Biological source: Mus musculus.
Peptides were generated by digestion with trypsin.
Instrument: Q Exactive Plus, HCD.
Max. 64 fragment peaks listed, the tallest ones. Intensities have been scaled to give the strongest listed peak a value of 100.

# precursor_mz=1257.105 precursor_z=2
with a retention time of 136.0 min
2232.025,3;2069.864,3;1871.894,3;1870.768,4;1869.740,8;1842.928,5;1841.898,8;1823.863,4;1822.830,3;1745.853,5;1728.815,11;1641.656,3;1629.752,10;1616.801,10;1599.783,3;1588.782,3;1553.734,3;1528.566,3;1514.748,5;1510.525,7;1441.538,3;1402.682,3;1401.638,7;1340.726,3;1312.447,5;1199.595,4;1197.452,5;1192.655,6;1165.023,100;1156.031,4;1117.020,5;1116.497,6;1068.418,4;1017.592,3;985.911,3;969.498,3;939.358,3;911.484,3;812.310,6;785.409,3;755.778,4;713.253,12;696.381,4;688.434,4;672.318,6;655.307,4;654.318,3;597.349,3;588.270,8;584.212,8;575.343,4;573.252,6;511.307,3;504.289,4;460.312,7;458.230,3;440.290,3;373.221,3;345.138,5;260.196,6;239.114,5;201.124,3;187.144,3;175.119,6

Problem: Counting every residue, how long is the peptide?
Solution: It has 22 residues.

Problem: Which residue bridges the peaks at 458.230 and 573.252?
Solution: With a residue mass of 115.027, aspartate (D) matches the gap of 115.022.

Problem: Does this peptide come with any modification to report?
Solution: Yes, the following: deamidation on N9.

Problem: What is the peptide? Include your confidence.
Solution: TENLDVIVN[Deamidated]ISDTESWGQHVQK
How sure: 0.99
Also possible: -

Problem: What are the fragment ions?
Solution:
b3	345.14
b4	458.23
y4	511.31
b5	573.25
b6-H2O	654.32
b6	672.32
y6	696.38
b7	785.41
y8	969.50
b11	1199.60
y12	1401.64
y13	1514.75
y14	1629.75
y15	1728.82
y16-H2O	1823.86
y16	1841.90

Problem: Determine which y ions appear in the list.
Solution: y4, y6, y8, y12, y13, y14, y15 and y16.

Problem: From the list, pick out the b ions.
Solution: b3, b4, b5, b6, b7 and b11.

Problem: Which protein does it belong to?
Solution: Sodium/potassium-transporting ATPase subunit beta-2 (Atp1b2, P14231), residues 88 to 109.